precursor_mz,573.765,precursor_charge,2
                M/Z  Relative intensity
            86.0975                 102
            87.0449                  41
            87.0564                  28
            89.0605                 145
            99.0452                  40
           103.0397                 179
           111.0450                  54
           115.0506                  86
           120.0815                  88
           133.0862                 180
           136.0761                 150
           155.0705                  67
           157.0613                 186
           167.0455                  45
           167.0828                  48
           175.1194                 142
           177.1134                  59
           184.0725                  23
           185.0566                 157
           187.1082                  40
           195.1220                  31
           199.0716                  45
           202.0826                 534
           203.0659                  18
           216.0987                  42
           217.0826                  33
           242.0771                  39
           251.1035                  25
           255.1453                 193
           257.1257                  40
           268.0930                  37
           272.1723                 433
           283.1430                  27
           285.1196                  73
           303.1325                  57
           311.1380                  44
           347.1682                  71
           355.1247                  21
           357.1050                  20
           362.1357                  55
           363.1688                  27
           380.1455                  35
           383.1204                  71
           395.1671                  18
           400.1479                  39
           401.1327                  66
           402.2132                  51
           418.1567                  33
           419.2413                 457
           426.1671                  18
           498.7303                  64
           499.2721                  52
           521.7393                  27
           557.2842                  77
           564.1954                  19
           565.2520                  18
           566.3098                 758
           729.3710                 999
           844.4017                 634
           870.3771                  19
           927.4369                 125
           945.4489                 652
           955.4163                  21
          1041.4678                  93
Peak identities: 729.3710 is y5, 566.3098 is y4, 945.4489 is y7, 844.4017 is y6, 202.0826 is b2, 419.2413 is y3, 272.1723 is y2, 255.1453 is y2-17, 185.0566 is b2-17, 136.0761 is Imm-Y, 175.1194 is y1, 927.4369 is y7-18, 120.0815 is Imm-F, 285.1196 is b3-18, 401.1327 is b4-17, 303.1325 is b3, 362.1357 is int(TDY-18), 402.2132 is y3-17, 199.0716 is int(TD-18), 311.1380 is int(YF), 216.0987 is int(NT), 400.1479 is b4-18, 380.1455 is int(TDY), 217.0826 is int(TD), 418.1567 is b4, 87.0564 is Imm-N, 283.1430 is int(YF-28), 521.7393 is y8-17^2, 184.0725 is b2-18, 564.1954 is b5-17, 426.1671 is int(DYF), 565.2520 is prec-17^2
First choice: SNTDYFFPR
Conf.: secure, 99%
Monoisotopic mass: 1145.5142 Da | Share of listed intensity explained: 75% | Protein match: Interleukin-6 receptor subunit alpha (IL6R, P08887) | Protein positions: 460-468 | Species: Homo sapiens | Neutral mass: 1145.515 Da | Order taken from the database: S1-N2

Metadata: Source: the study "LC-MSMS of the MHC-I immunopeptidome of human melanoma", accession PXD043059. Taxon: Homo sapiens. Conditions of this sample: extract: MHC class I immunoprecipitated peptides. No protease was added before measurement. The peptides were measured on orbitrap.